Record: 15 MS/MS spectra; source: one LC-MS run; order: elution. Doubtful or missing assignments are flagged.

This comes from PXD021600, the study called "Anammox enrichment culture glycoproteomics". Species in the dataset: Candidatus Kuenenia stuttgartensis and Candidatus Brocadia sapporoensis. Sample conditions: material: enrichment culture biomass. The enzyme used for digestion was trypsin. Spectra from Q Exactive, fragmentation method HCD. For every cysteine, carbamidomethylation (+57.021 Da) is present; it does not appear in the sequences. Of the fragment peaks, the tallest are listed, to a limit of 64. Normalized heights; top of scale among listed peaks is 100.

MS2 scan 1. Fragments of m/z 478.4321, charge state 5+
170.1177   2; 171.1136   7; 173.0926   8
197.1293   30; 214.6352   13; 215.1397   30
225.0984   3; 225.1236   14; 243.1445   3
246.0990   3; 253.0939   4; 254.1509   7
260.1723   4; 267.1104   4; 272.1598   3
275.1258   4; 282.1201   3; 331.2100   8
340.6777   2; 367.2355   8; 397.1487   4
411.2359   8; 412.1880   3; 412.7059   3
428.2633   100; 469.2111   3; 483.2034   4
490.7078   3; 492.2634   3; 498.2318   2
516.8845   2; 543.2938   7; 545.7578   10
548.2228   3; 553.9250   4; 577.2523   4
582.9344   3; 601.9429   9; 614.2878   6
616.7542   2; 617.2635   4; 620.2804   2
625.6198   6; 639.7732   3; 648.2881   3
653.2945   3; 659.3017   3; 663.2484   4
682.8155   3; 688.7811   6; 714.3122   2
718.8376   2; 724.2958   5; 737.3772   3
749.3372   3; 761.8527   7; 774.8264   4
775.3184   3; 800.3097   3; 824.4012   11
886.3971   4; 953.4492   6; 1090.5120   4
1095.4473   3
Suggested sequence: ELGITAGSHSAHHHESGHDPAAR(me) - 90%
What each peak is: 260.1723 (y2), 331.2100 (y3), 428.2633 (y4), 214.6352 (y4 2+), 543.2938 (y5), 340.6777 (y6 2+), 737.3772 (y7), 824.4012 (y8), 412.7059 (y8 2+), 953.4492 (y9), 1090.5120 (y10), 545.7578 (y10 2+), 614.2878 (y11 2+), 682.8155 (y12 2+), 761.8527 (y14 2+), 553.9250 (y15 3+), 582.9344 (y16 3+), 601.9429 (y17 3+), 625.6198 (y18 3+), 659.3017 (y19 3+), 243.1445 (y2-NH3), 411.2359 (y4-NH3), 225.1236 (b2-H2O), 215.1397 (a2), 272.1598 (a3), 171.1136 (internal LG), 173.0926 (internal TA), 225.0984 (internal SH), 253.0939 (internal HD), 267.1104 (internal HE), 275.1258 (internal HH), 282.1201 (internal GSH), 397.1487 (internal SGHD), 412.1880 (internal HHH)

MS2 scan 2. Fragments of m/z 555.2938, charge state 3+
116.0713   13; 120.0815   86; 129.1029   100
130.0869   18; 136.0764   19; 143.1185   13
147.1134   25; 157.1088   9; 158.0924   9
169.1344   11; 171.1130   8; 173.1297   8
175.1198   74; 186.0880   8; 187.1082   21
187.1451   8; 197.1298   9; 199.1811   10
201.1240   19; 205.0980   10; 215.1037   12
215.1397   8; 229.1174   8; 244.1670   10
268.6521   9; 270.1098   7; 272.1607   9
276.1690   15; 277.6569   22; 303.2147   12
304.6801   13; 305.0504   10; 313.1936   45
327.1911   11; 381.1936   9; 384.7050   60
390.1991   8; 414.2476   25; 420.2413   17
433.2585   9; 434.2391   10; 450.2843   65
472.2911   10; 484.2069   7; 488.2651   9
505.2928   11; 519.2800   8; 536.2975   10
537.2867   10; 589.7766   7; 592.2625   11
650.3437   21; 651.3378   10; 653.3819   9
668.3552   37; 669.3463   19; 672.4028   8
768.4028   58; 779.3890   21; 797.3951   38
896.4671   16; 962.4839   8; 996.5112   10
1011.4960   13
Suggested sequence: RKPGDVDVEW(diox)FKR - 90%
What each peak is: 175.1198 (y1), 303.2147 (y2), 450.2843 (y3), 668.3552 (y4), 797.3951 (y5), 896.4671 (y6), 1011.4960 (y7), 277.6569 (b5 2+), 653.3819 (b6), 327.1911 (b6 2+), 768.4028 (b7), 384.7050 (b7 2+), 434.2391 (b8 2+), 996.5112 (b9), 157.1088 (y1-H2O), 158.0924 (y1-NH3), 433.2585 (y3-NH3), 650.3437 (y4-H2O), 779.3890 (y5-H2O), 390.1991 (y5-H2O 2+), 536.2975 (b5-H2O), 268.6521 (b5-H2O 2+), 187.1082 (internal DV-CO), 201.1240 (internal VE-CO), 215.1037 (internal DV), 229.1174 (internal VE), 270.1098 (internal PGD), 484.2069 (internal PGDVD), 120.0815 (immonium F)

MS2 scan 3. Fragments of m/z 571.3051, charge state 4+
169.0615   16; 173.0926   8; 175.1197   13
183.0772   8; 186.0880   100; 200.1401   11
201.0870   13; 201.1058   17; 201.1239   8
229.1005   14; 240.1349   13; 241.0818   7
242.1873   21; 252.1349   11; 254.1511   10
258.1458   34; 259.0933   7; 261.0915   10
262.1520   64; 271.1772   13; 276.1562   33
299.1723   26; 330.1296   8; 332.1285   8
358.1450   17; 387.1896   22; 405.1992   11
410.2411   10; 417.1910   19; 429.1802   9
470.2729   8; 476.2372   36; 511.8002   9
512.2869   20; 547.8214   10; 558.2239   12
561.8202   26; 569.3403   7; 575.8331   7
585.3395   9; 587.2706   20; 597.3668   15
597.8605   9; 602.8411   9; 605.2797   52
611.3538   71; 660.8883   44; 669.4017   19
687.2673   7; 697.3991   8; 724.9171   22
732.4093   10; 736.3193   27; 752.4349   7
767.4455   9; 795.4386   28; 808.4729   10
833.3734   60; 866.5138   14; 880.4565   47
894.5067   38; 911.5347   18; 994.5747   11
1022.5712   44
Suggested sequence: ANIKPLDDRVVVQPMEAEEK isolated at M+1 - 99%
What each peak is: 276.1562 (y2), 405.1992 (y3), 476.2372 (y4), 605.2797 (y5), 736.3193 (y6), 833.3734 (y7), 417.1910 (y7 2+), 186.0880 (b2), 299.1723 (b3), 752.4349 (b7), 512.2869 (b9 2+), 561.8202 (b10 2+), 611.3538 (b11 2+), 660.8883 (b12 2+), 724.9171 (b13 2+), 258.1458 (y2-H2O), 387.1896 (y3-H2O), 587.2706 (y5-H2O), 169.0615 (b2-NH3), 410.2411 (b4-NH3), 254.1511 (b5-NH3 2+), 602.8411 (b11-NH3 2+), 271.1772 (a3), 173.0926 (internal EA-CO), 183.0772 (internal EA-H2O), 201.0870 (internal EA), 201.1058 (internal PM-CO), 229.1005 (internal PM), 241.0818 (internal EE-H2O), 242.1873 (internal IK), 259.0933 (internal EE), 261.0915 (internal ME), 330.1296 (internal EAE), 332.1285 (internal MEA), 358.1450 (internal PME), 429.1802 (internal PMEA), 470.2729 (internal DRVV), 558.2239 (internal PMEAE), 687.2673 (internal PMEAEE)

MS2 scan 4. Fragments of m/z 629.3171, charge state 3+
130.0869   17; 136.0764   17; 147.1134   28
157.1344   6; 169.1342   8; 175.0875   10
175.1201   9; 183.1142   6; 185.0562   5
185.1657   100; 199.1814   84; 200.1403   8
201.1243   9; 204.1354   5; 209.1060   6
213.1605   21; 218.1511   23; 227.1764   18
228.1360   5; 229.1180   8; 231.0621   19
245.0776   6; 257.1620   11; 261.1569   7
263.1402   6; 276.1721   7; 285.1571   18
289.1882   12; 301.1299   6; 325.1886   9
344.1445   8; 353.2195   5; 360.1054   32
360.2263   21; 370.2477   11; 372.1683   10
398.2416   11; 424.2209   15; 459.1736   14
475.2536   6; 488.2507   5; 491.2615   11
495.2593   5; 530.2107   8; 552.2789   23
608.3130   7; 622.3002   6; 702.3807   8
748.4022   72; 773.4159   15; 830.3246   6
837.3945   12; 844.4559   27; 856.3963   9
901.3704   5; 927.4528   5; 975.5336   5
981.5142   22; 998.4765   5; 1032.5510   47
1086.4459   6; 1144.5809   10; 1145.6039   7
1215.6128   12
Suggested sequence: VLN(deam)DEVAYHAANIDAAAK - 90%
What each peak is: 147.1134 (y1), 218.1511 (y2), 289.1882 (y3), 360.2263 (y4), 475.2536 (y5), 702.3807 (y7), 773.4159 (y8), 844.4559 (y9), 981.5142 (y10), 491.2615 (y10 2+), 1144.5809 (y11), 1215.6128 (y12), 608.3130 (y12 2+), 837.3945 (y16 2+), 213.1605 (b2), 130.0869 (y1-NH3), 200.1403 (y2-H2O), 201.1243 (y2-NH3), 185.1657 (a2), 344.1445 (internal LN(deam)D), 360.1054 (internal N(deam)DE), 372.1683 (internal AYH), 459.1736 (internal N(deam)DEV), 136.0764 (immonium Y)

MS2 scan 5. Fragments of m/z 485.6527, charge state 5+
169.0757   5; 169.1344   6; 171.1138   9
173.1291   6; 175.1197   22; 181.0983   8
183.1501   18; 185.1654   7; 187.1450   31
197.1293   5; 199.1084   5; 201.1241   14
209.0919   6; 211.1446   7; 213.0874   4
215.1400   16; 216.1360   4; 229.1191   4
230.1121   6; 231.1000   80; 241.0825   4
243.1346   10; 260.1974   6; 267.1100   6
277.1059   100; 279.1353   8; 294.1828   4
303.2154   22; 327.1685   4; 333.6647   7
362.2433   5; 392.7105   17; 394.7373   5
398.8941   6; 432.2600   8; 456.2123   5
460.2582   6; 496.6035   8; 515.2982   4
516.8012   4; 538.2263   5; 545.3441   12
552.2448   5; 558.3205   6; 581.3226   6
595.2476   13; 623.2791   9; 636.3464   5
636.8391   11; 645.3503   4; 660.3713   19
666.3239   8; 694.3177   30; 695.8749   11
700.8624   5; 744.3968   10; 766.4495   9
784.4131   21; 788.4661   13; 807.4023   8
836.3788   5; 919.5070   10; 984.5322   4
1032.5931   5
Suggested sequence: AAEHEGVIEPTQELMKDIEKR isolated at M+1 - 99%
What each peak is: 175.1197 (y1), 303.2154 (y2), 432.2600 (y3), 545.3441 (y4), 660.3713 (y5), 788.4661 (y6), 394.7373 (y6 2+), 919.5070 (y7), 460.2582 (y7 2+), 1032.5931 (y8), 516.8012 (y8 2+), 581.3226 (y9 2+), 645.3503 (y10 2+), 695.8749 (y11 2+), 744.3968 (y12 2+), 496.6035 (y12 3+), 538.2263 (b5), 595.2476 (b6), 694.3177 (b7), 807.4023 (b8), 636.3464 (y10-H2O 2+), 636.8391 (y10-NH3 2+), 666.3239 (a7), 327.1685 (internal PTQ), 456.2123 (internal EPTQ)

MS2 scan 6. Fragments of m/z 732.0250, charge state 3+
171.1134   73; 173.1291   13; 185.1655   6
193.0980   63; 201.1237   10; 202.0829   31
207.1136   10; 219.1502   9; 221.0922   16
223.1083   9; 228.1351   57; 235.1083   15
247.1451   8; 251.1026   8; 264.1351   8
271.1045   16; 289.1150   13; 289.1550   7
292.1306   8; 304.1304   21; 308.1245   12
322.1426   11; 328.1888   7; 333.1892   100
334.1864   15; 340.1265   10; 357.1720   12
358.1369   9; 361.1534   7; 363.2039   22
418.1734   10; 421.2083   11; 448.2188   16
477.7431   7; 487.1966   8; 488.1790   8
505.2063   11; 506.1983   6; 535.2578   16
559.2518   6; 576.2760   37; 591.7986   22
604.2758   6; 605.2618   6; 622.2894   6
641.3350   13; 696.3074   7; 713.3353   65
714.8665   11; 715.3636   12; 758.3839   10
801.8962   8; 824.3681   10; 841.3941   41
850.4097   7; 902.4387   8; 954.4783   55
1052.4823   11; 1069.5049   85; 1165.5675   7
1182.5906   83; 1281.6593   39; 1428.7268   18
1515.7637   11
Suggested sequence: VAGYSNSSFVIDLQHQDGSR(me) - 85%
What each peak is: 333.1892 (y3), 448.2188 (y4), 576.2760 (y5), 713.3353 (y6), 357.1720 (y6 2+), 841.3941 (y7), 954.4783 (y8), 477.7431 (y8 2+), 1069.5049 (y9), 535.2578 (y9 2+), 1182.5906 (y10), 591.7986 (y10 2+), 1281.6593 (y11), 641.3350 (y11 2+), 1428.7268 (y12), 714.8665 (y12 2+), 1515.7637 (y13), 758.3839 (y13 2+), 801.8962 (y14 2+), 902.4387 (y16 2+), 171.1134 (b2), 228.1351 (b3), 559.2518 (y5-NH3), 696.3074 (y6-NH3), 824.3681 (y7-NH3), 1052.4823 (y9-NH3), 1165.5675 (y10-NH3), 850.4097 (y15-NH3 2+), 193.0980 (internal GY-CO), 202.0829 (internal SN), 207.1136 (internal SF-CO), 219.1502 (internal FV-CO), 221.0922 (internal GY), 223.1083 (internal YS-CO), 235.1083 (internal SF), 247.1451 (internal FV), 251.1026 (internal YS), 271.1045 (internal SNS-H2O), 289.1150 (internal SNS), 292.1306 (internal AGY), 304.1304 (internal SSF-H2O), 308.1245 (internal GYS), 322.1426 (internal SSF), 328.1888 (internal VID), 421.2083 (internal SSFV), 715.3636 (y12 2+ M+1)

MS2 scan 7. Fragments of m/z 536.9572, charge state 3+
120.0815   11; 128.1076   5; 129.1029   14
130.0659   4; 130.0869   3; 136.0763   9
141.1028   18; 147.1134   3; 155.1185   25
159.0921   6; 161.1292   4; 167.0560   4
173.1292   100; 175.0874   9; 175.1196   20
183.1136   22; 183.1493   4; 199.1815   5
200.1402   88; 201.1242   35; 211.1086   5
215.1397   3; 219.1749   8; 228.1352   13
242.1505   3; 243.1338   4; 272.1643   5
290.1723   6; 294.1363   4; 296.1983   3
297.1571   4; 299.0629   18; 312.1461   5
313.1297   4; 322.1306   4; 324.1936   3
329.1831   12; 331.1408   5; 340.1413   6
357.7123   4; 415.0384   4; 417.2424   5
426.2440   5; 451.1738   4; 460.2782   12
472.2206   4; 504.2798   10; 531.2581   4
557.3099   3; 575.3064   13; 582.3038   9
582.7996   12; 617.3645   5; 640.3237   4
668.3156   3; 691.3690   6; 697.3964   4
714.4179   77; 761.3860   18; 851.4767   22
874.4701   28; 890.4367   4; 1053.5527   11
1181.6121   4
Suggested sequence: NISIQW(ox)HPLSLER - 90%
What each peak is: 175.1196 (y1), 504.2798 (y4), 617.3645 (y5), 714.4179 (y6), 357.7123 (y6 2+), 851.4767 (y7), 426.2440 (y7 2+), 1053.5527 (y8), 1181.6121 (y9), 691.3690 (y11 2+), 228.1352 (b2), 697.3964 (y6-NH3), 582.3038 (y9-H2O 2+), 582.7996 (y9-NH3 2+), 211.1086 (b2-NH3), 297.1571 (b3-H2O), 200.1402 (a2), 329.1831 (internal SIQ), 531.2581 (internal SIQW(ox)), 159.0921 (immonium W)

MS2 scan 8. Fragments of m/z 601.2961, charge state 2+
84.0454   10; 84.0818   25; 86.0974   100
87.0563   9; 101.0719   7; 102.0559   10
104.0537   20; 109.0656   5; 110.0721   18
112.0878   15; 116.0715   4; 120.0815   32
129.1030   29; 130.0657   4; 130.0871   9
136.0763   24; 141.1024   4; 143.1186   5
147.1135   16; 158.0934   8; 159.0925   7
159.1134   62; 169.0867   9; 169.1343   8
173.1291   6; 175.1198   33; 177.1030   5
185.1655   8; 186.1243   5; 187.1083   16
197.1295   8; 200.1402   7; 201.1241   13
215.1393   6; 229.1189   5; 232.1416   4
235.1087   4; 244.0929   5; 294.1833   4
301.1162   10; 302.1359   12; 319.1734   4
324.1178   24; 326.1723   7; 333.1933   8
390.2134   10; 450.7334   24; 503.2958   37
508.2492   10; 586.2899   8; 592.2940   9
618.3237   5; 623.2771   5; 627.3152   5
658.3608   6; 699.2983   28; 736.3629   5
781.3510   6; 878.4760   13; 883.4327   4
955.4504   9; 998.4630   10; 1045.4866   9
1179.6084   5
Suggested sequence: SVDFIDIASGR + a sodium ion in place of a proton (+21.982 Da) (site open) - 90%
What each peak is: 175.1198 (y1), 232.1416 (y2), 319.1734 (y3), 390.2134 (y4), 503.2958 (y5), 618.3237 (y6), 878.4760 (y8), 508.2492 (y9 2+), 187.1083 (b2), 324.1178 (b3), 699.2983 (b6), 158.0934 (y1-NH3), 998.4630 (y9-NH3), 159.1134 (a2), 592.2940 (prec-H2O 2+), 201.1241 (internal ID-CO), 229.1189 (internal ID), 86.0974 (immonium L/I), 112.0878 (immonium R-NH3), 120.0815 (immonium F)

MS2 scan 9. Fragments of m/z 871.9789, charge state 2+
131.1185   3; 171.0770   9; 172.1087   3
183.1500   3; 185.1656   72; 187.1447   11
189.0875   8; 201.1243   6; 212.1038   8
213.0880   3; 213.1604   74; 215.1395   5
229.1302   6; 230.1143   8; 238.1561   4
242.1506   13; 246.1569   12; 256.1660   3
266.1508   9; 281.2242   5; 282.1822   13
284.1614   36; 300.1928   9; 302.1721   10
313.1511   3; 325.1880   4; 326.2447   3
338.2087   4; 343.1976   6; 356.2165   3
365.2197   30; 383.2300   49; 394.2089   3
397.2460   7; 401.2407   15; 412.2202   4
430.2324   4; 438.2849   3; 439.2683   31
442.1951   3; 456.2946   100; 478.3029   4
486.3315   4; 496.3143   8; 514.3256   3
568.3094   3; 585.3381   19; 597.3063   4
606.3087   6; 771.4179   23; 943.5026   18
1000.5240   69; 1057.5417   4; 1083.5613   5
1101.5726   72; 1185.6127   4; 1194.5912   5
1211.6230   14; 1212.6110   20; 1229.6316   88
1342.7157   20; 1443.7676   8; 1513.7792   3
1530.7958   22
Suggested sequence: VISTIQTGATWEPLGR(me) - 90%
What each peak is: 246.1569 (y2), 456.2946 (y4), 585.3381 (y5), 771.4179 (y6), 943.5026 (y8), 1000.5240 (y9), 1101.5726 (y10), 1229.6316 (y11), 1342.7157 (y12), 1443.7676 (y13), 1530.7958 (y14), 213.1604 (b2), 300.1928 (b3), 401.2407 (b4), 514.3256 (b5), 172.1087 (y1-NH3), 229.1302 (y2-NH3), 438.2849 (y4-H2O), 439.2683 (y4-NH3), 568.3094 (y5-NH3), 1083.5613 (y10-H2O), 1211.6230 (y11-H2O), 1212.6110 (y11-NH3), 606.3087 (y11-H2O 2+), 1513.7792 (y14-NH3), 282.1822 (b3-H2O), 383.2300 (b4-H2O), 496.3143 (b5-H2O), 185.1656 (a2), 486.3315 (a5), 171.0770 (internal ST-H2O), 187.1447 (internal TI-CO), 189.0875 (internal ST), 201.1243 (internal IS), 212.1038 (internal QT-H2O), 215.1395 (internal TI), 230.1143 (internal QT), 242.1506 (internal IQ), 284.1614 (internal IST-H2O), 302.1721 (internal IST), 325.1880 (internal TIQ-H2O), 343.1976 (internal TIQ), 430.2324 (internal STIQ)

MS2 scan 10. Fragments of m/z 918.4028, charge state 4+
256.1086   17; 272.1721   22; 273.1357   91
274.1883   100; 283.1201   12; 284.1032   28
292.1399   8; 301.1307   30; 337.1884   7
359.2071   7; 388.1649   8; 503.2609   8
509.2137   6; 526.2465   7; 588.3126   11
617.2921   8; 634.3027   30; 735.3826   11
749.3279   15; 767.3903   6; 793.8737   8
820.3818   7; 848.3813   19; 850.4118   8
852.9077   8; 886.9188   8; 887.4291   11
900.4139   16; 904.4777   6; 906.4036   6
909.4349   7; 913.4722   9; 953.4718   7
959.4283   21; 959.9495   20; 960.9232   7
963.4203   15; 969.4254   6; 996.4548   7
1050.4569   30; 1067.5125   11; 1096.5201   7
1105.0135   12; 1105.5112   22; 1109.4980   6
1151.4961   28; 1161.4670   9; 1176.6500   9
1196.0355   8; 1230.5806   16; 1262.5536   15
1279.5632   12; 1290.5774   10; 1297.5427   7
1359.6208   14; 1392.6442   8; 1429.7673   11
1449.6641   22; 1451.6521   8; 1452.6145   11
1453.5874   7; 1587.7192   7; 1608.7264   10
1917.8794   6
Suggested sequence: NWSN(deam)YTWHGDQAPGHPFSHGLQTSDVDMNDVR isolated at M+1 - 75% / NWSNYTWHGDQAPGHPFSHGLQTSDVDMNDVR isolated at M+2 - 5% / NWSNYTWHGDQ(deam)APGHPFSHGLQTSDVDMNDVR isolated at M+1 - 5%
The extra dalton could be deamidation or an isotope peak.
What each peak is (first sequence): 274.1883 (y2), 503.2609 (y4), 634.3027 (y5), 749.3279 (y6), 848.3813 (y7), 963.4203 (y8), 1050.4569 (y9), 1151.4961 (y10), 1279.5632 (y11), 1392.6442 (y12), 1449.6641 (y13), 793.8737 (y14 2+), 1917.8794 (y17), 959.4283 (y17 2+), 1105.0135 (y20 2+), 1290.5774 (y24 2+), 906.4036 (y25 3+), 301.1307 (b2), 388.1649 (b3), 1196.0355 (b21 2+), 1262.5536 (y11-NH3), 283.1201 (b2-H2O), 284.1032 (b2-NH3), 1452.6145 (b26-NH3 2+), 273.1357 (a2), 292.1399 (internal PGH), 526.2465 (internal PFSHG), 1105.5112 (y20 2+ M+1)

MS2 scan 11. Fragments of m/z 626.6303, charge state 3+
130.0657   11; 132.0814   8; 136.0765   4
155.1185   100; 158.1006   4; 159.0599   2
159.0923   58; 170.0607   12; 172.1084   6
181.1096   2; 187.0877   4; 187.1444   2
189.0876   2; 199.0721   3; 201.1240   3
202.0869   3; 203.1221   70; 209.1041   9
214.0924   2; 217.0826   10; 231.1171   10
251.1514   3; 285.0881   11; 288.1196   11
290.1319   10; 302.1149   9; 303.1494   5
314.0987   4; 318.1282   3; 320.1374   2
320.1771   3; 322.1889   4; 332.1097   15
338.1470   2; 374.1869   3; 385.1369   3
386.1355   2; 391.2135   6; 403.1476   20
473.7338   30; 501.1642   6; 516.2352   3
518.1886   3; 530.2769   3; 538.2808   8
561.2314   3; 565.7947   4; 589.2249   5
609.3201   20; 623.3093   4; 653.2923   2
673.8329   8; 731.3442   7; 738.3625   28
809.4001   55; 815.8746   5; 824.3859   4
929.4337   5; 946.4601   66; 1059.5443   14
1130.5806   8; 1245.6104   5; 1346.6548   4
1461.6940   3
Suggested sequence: VMWDTDAIHAEAFAMR(me) - 90%
What each peak is: 320.1771 (y2), 391.2135 (y3), 538.2808 (y4), 609.3201 (y5), 738.3625 (y6), 809.4001 (y7), 946.4601 (y8), 473.7338 (y8 2+), 1059.5443 (y9), 530.2769 (y9 2+), 1130.5806 (y10), 565.7947 (y10 2+), 1245.6104 (y11), 623.3093 (y11 2+), 1346.6548 (y12), 673.8329 (y12 2+), 1461.6940 (y13), 731.3442 (y13 2+), 824.3859 (y14 2+), 231.1171 (b2), 172.1084 (y1-NH3), 303.1494 (y2-NH3), 374.1869 (y3-NH3), 929.4337 (y8-NH3), 815.8746 (y14-NH3 2+), 203.1221 (a2), 181.1096 (internal HA-CO), 189.0876 (internal DT-CO), 199.0721 (internal DT-H2O), 209.1041 (internal HA), 217.0826 (internal DT), 251.1514 (internal IH), 288.1196 (internal TDA), 290.1319 (internal MW-CO), 302.1149 (internal WD), 314.0987 (internal DTD-H2O), 318.1282 (internal MW), 320.1374 (internal HAE-H2O), 322.1889 (internal AIH), 332.1097 (internal DTD), 338.1470 (internal HAE), 403.1476 (internal DTDA), 518.1886 (internal WDTD), 159.0923 (immonium W)

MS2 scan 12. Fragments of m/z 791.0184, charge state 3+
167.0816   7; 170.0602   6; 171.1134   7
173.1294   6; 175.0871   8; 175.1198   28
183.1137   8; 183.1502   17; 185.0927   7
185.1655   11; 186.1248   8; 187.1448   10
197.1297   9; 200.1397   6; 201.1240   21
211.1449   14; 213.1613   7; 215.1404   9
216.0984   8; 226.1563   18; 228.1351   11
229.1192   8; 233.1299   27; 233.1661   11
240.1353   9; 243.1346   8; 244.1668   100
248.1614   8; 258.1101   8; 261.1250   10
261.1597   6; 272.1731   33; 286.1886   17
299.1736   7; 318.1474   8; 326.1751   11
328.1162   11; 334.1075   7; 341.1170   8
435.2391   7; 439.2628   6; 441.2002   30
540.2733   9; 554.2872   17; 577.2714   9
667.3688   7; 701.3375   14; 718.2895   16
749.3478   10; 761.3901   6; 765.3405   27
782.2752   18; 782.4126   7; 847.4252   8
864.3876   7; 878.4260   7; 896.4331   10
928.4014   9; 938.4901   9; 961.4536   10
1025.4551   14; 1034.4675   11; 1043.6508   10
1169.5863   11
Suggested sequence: LPLDDLN(deam)NYDGNPYGMAM(ox)DPK isolated at M+1 - 45% / LPLDDLNN(deam)YDGNPYGMAM(ox)DPK isolated at M+1 - 30% / LPLDDLNNYDGN(deam)PYGMAM(ox)DPK isolated at M+1 - 15%
What each peak is (first sequence): 244.1668 (y2), 577.2714 (y5), 765.3405 (y7), 928.4014 (y8), 1025.4551 (y9), 211.1449 (b2), 439.2628 (b4), 554.2872 (b5), 667.3688 (b6), 782.4126 (b7), 896.4331 (b8), 226.1563 (y2-H2O), 701.3375 (y7-CH4SO), 961.4536 (y9-CH4SO), 878.4260 (b8-H2O), 183.1502 (a2), 318.1474 (internal PYG), 326.1751 (internal PLD), 334.1075 (internal AM(ox)D), 441.2002 (internal PLDD)

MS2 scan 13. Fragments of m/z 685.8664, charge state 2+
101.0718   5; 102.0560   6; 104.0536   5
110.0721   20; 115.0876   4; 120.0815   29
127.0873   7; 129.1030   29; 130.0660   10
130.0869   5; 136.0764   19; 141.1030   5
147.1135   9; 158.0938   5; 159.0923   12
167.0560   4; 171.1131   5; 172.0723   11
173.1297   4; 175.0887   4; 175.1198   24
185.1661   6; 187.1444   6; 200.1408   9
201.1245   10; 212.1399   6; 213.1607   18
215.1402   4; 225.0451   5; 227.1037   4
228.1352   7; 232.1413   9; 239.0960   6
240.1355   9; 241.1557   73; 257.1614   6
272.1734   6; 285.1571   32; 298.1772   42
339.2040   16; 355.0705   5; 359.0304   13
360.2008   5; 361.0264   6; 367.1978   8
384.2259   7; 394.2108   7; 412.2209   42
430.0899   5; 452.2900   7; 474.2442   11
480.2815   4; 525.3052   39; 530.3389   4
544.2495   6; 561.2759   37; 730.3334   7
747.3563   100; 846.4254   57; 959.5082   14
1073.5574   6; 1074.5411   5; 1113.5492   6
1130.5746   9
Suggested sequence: (fo)-VIGNLVWSNQGR - 90%
What each peak is: 175.1198 (y1), 232.1413 (y2), 360.2008 (y3), 474.2442 (y4), 561.2759 (y5), 747.3563 (y6), 846.4254 (y7), 959.5082 (y8), 1073.5574 (y9), 1130.5746 (y10), 241.1557 (b2), 298.1772 (b3), 412.2209 (b4), 525.3052 (b5), 158.0938 (y1-NH3), 544.2495 (y5-NH3), 730.3334 (y6-NH3), 1113.5492 (y10-NH3), 394.2108 (b4-H2O), 213.1607 (a2), 384.2259 (a4), 171.1131 (internal IG), 172.0723 (internal GN), 200.1408 (internal NL-CO), 228.1352 (internal NL), 285.1571 (internal IGN), 101.0718 (immonium Q), 159.0923 (immonium W)

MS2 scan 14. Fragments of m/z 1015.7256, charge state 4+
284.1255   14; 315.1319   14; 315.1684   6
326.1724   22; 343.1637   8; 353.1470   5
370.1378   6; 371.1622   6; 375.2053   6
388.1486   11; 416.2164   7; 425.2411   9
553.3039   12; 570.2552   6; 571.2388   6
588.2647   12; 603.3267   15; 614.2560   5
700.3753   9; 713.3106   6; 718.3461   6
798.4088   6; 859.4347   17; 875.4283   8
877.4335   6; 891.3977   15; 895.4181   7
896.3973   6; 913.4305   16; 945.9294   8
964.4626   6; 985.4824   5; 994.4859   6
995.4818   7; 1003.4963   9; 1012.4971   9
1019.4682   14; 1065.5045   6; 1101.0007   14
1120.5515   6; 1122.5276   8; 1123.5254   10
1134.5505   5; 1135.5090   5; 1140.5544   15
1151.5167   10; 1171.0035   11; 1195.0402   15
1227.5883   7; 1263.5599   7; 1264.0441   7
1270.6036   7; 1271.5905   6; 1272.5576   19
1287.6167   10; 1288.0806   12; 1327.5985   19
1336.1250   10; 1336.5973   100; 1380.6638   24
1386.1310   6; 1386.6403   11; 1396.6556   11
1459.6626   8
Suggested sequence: SLNTGDPLDVQFVPGESTYFNMAVWNGDREDRN(deam)GQK isolated at M+2 - 85%
What each peak is: 603.3267 (y5), 718.3461 (y6), 1003.4963 (y8), 945.9294 (y16 2+), 1019.4682 (y17 2+), 1101.0007 (y18 2+), 1151.5167 (y19 2+), 1195.0402 (y20 2+), 1288.0806 (y22 2+), 1336.5973 (y23 2+), 891.3977 (y23 3+), 1386.1310 (y24 2+), 1459.6626 (y25 2+), 315.1684 (b3), 416.2164 (b4), 588.2647 (b6), 798.4088 (b8), 913.4305 (b9), 1012.4971 (b10), 1140.5544 (b11), 1287.6167 (b12), 985.4824 (y8-H2O), 1271.5905 (y11-H2O), 1272.5576 (y11-NH3), 1327.5985 (y23-H2O 2+), 570.2552 (b6-H2O), 571.2388 (b6-NH3), 895.4181 (b9-H2O), 896.3973 (b9-NH3), 994.4859 (b10-H2O), 995.4818 (b10-NH3), 1122.5276 (b11-H2O), 1123.5254 (b11-NH3), 1270.6036 (b12-NH3), 284.1255 (internal PGE), 326.1724 (internal DPL), 343.1637 (internal DVQ), 375.2053 (internal VQF), 388.1486 (internal NTGD), 425.2411 (internal PLDV), 553.3039 (internal PLDVQ), 1386.6403 (y24 2+ M+1)

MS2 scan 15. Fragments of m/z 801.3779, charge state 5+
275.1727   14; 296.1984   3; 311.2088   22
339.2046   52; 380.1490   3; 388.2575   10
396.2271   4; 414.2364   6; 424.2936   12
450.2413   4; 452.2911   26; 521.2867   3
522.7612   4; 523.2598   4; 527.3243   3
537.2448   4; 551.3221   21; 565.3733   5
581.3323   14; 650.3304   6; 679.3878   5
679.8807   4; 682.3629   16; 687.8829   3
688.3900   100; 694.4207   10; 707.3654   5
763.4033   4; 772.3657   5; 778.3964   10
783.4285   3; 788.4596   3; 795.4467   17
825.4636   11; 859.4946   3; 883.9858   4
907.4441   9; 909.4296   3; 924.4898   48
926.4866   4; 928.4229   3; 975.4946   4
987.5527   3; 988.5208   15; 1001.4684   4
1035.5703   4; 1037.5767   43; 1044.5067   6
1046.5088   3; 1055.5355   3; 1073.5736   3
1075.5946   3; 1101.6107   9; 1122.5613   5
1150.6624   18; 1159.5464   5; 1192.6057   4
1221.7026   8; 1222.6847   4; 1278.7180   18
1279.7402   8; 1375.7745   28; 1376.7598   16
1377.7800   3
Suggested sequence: IDGKLPNMDAVDYTLESHGQTGDVGDLDHEAWAFAGR isolated at M+2 - 85%
What each peak is: 450.2413 (y4), 521.2867 (y5), 707.3654 (y6), 778.3964 (y7), 907.4441 (y8), 1044.5067 (y9), 522.7612 (y9 2+), 1159.5464 (y10), 772.3657 (y14 2+), 1001.4684 (y19 2+), 414.2364 (b4), 527.3243 (b5), 1055.5355 (b10), 396.2271 (b4-H2O), 523.2598 (y9 2+ M+1)